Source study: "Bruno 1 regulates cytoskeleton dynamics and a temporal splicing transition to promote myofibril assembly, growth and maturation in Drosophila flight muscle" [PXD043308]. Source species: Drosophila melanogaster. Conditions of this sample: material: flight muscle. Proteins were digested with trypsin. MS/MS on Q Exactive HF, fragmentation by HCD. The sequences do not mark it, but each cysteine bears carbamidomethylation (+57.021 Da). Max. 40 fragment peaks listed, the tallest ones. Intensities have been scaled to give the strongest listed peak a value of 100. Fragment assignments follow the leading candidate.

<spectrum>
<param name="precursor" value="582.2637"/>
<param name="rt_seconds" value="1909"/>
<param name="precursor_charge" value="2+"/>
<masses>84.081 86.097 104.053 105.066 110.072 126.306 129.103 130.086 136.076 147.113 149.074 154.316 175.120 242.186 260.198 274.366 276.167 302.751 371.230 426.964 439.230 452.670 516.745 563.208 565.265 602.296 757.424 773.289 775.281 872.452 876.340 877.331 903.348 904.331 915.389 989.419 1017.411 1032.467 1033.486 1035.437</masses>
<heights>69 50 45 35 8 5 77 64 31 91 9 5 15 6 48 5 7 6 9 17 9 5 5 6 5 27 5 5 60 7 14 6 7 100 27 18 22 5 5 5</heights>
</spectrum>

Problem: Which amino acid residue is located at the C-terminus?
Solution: Residue: lysine (K).

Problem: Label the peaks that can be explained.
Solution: y1 +K = 147.113; y2 +L = 260.198; y6 = 757.424; y7 +D = 872.452; y8 +C = 1032.467; y8++ = 516.745; b4 = 563.208; b6 +PD = 775.281; b7 +Q[+0.9840] = 904.331; b7++ = 452.670; b8 +L = 1017.411; y1-H2O = 129.103; y1-NH3 = 130.086; y2-H2O = 242.186; y3-H2O = 371.230; a7 = 876.340; a8 = 989.419; imm(K-NH3) = 84.081; imm(L/I) = 86.097; imm(M) = 104.053

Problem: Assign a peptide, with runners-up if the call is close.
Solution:
#1 MCDRPDQ[+0.9840]LK, probability 99%

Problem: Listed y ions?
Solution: y1, y2, y6, y7 and y8.

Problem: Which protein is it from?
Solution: Isoform Indirect flight muscle of Myosin light chain alkali (Mlc1, P06742-2), residues 147 to 155.

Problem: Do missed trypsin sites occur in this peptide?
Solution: No missed cleavages.